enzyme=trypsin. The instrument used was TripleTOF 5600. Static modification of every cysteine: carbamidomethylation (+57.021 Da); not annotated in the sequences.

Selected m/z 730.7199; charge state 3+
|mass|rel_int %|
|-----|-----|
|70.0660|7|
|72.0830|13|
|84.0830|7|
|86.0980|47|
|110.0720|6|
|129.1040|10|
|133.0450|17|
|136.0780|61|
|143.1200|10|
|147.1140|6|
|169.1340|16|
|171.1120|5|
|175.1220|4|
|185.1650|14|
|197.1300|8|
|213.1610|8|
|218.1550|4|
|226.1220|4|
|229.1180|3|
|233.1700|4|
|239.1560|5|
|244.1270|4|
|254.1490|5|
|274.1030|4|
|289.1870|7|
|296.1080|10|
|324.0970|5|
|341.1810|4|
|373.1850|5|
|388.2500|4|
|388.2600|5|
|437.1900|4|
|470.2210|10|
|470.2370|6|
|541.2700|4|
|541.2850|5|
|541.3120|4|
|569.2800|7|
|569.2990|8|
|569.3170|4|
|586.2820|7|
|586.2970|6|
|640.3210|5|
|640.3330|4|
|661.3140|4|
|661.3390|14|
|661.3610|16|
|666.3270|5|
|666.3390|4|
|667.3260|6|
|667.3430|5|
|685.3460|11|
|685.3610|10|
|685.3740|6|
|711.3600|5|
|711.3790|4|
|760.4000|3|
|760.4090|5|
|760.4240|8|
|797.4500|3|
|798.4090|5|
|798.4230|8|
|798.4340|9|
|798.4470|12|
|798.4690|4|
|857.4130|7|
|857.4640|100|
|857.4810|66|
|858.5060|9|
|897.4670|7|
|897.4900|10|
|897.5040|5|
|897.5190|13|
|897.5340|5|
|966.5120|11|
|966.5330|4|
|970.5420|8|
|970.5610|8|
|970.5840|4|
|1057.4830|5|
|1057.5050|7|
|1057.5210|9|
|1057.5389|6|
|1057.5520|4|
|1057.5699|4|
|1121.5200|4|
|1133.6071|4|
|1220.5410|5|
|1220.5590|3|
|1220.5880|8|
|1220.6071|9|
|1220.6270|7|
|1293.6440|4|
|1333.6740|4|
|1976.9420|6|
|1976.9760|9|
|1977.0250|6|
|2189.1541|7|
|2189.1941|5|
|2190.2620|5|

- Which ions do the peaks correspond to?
  147.11 y1 +K, 289.19 y3 +AA, 388.26 y4 +V, 661.36 y7 +GSE, 760.42 y8 +V, 857.48 y9 +P, 970.56 y10 +L, 1133.61 y11 +Y, 1293.64 y12 +C, 244.13 b2 +DK, 586.28 b5 +QVD, 685.35 b6 +V, 798.43 b7 +L, 897.50 b8 +V, 1057.54 b9 +C, 1220.61 b10 +Y, 1333.67 b11 +L, 667.34 b11 2+, 129.10 y1-H2O, 226.12 b2-H2O, 254.15 internal PVG, 274.10 internal GSE, 341.18 internal PVGS, 470.22 internal PVGSE, 70.07 imm. P, 72.08 imm. V, 86.10 imm. L/I, 136.08 imm. Y

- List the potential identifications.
  DKQVDVLVCYLPVGSEVAAK
Estimated confidence: 99%

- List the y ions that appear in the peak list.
  y1, y3, y4, y7, y8, y9, y10, y11 and y12.